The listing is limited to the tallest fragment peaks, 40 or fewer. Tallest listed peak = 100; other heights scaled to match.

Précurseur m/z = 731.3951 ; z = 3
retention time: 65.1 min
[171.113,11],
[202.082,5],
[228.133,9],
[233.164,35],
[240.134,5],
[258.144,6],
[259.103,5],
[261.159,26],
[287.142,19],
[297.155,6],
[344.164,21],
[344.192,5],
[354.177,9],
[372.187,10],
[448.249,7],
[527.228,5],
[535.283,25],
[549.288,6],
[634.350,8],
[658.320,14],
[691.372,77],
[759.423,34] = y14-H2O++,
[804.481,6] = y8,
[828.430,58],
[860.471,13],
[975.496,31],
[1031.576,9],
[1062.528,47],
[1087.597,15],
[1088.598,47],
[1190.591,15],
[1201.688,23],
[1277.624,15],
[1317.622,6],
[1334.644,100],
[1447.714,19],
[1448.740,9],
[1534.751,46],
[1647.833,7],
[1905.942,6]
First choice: STIGGQLLPYTEQSSGSIIIK
Assignment confidence: 0.60
Precursor neutral mass: 2191.163 Da

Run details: This one is from Schistosoma mansoni. Recorded for this sample: material: esophageal fragment of adult worm; time: adult, 45 days after mouse infection. Peptides were produced with trypsin as the protease. These spectra were measured on Q Exactive HF.